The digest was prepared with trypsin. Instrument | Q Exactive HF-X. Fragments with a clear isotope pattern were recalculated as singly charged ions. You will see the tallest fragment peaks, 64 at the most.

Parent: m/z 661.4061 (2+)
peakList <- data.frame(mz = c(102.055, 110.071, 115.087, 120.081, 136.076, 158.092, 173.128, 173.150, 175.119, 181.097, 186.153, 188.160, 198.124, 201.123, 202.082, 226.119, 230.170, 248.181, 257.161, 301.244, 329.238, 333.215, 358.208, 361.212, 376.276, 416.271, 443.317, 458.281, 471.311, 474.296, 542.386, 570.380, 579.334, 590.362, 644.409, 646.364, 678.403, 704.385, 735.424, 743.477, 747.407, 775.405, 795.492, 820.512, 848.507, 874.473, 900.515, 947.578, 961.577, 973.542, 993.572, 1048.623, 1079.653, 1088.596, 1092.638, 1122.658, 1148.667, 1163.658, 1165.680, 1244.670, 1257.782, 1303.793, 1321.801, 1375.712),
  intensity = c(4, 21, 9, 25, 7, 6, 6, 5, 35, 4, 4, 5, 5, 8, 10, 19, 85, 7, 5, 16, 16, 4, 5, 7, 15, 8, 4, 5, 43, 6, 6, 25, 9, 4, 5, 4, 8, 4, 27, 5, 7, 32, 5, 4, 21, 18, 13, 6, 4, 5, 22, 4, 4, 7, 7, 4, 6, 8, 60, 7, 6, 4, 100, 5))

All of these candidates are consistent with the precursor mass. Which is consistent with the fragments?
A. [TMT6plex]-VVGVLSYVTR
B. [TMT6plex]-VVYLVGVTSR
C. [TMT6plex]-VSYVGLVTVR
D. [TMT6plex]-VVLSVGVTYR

Option C, [TMT6plex]-VSYVGLVTVR. Matching the b and y ions to the spectrum gives 4 for A, 3 for B, 12 for C and 3 for D.

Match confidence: near certain, 99%
Ions assigned: 175.12 -> y1; 644.41 -> y6; 743.48 -> y7; 993.57 -> y9; 329.24 -> b1; 416.27 -> b2; 579.33 -> b3; 678.40 -> b4; 735.42 -> b5; 848.51 -> b6; 947.58 -> b7; 1048.62 -> b8; 158.09 -> y1-NH3; 257.16 -> y2-NH3; 358.21 -> y3-NH3; 301.24 -> a1; 820.51 -> a6; 1321.80 -> parent; 136.08 -> Imm-Y; 230.17 -> intact tag